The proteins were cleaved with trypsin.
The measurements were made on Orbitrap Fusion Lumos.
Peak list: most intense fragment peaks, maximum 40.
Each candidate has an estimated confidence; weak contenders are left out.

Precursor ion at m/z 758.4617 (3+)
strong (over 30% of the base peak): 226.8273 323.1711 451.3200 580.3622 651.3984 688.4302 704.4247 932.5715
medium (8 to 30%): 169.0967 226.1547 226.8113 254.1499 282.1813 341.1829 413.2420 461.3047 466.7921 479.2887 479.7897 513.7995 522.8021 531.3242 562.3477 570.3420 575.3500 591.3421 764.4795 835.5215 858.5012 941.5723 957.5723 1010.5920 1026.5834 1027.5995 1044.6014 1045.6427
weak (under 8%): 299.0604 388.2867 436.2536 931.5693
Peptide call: [+304.2071]-GVNLP[+15.9949]GVSIALPALAEK[+304.2071] (65%)
Neutral mass: 2272.363 Da
Explained peaks: 932.5715: y6, 651.3984: y3, 580.3622: y2, 688.4302: b4, 451.3200: y1, 1026.5834: b8-H2O, 764.4795: y4, 466.7921: y6++, 858.5012: b6, 957.5723: b7, 282.1813: ALP internal, 341.1829: NLP[+15.9949] internal, 169.0967: PA internal, 562.3477: y2-H2O, 835.5215: y5, 1044.6014: b8, 575.3500: b3, 461.3047: b2